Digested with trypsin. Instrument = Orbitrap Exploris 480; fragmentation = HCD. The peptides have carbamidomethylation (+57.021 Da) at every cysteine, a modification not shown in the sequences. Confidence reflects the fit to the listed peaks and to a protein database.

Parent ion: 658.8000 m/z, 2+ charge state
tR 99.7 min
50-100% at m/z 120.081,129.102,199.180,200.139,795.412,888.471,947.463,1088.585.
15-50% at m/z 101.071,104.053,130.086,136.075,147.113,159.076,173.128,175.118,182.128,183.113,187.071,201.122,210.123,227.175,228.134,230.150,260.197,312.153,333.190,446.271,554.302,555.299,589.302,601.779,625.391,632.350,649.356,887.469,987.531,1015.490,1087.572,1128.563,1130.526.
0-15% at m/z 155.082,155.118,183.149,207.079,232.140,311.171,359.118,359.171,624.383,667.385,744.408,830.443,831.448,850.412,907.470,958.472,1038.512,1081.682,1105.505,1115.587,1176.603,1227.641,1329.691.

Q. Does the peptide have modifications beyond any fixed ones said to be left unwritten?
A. No modifications to list.

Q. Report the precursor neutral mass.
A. 1315.585 Da; that is (m/z − 1.00728) times 2.

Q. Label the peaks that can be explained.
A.
immonium Y: 136.075
a2+: 159.076
y1+: 175.118
b2+: 187.071
y2+: 232.140
y3+: 333.190
b4+: 359.118
y4+: 446.271
y5+: 632.350
y6+: 795.412
y7+: 958.472
y8+: 1015.490
y9+: 1130.526

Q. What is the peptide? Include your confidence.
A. DADGYYWITGR
Chance of being right: 0.99
Probably mixed in: LLTGERPEPTFLVTKPFNPDMVK (4+), giving y1+ 147.113, b2+ 227.175, y5+ 589.302, y7+ 850.412, y8+ 947.463, y10+ 1176.603